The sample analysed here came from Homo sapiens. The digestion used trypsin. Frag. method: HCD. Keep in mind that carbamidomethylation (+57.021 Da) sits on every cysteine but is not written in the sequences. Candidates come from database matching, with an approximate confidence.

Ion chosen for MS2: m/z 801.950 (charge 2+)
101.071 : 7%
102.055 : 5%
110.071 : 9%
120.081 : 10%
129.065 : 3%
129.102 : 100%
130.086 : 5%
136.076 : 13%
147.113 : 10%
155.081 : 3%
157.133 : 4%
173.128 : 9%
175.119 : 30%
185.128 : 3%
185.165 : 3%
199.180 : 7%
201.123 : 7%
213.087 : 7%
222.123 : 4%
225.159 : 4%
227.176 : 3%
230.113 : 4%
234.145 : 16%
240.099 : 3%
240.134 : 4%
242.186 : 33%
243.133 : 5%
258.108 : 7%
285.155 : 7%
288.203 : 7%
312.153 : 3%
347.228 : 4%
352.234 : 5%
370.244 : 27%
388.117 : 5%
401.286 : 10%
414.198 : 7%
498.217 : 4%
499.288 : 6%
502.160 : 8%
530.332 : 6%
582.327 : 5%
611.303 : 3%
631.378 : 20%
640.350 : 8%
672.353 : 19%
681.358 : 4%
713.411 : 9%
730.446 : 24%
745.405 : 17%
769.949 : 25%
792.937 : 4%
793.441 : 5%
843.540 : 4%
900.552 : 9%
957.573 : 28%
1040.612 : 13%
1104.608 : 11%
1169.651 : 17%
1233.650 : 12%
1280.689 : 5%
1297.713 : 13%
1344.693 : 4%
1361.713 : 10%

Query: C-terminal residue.
It is arginine (R).

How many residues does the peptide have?
Residue count: 14.

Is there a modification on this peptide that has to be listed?
Yes, oxidation on M5.

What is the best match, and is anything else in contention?
LKQEM(+15.99)GGIVTELIR [0.99]

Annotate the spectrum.
imm(Q) = 101.071, imm(E) = 102.055, int(VT-CO) = 173.128, y1 = 175.119, int(LI-CO) = 199.180, int(VT) = 201.123, b2-NH3 = 225.159, int(LI) = 227.176, int(QE-CO) = 230.113, int(QE-H2O) = 240.099, b2 = 242.186, int(EL) = 243.133, int(QE) = 258.108, y2 = 288.203, b3-H2O = 352.234, b3 = 370.244, y3 = 401.286, b4 = 499.288, y4 = 530.332, b5-CH4SO = 582.327, y5 = 631.378, y12-H2O^2 = 672.353, y12^2 = 681.358, y13-CH4SO^2 = 713.411, y6 = 730.446, y13^2 = 745.405, parent-CH4SO^2 = 769.949, parent-H2O^2 = 792.937, parent-NH3^2 = 793.441, y8 = 900.552, y9 = 957.573, y10-CH4SO = 1040.612, y10 = 1104.608, y11-CH4SO = 1169.651, y11 = 1233.650, y12-CH4SO = 1297.713, y12-NH3 = 1344.693, y12 = 1361.713

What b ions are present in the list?
b2, b3 and b4.

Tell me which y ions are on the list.
y1, y2, y3, y4, y5, y6, y8, y9, y10, y11, y12 and y13.

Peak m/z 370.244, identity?
m/z 370.244, ion b3, the first 3 residues (LKQ), charge 1+.

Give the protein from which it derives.
CD82 antigen (CD82, P27701), residues 113 to 126.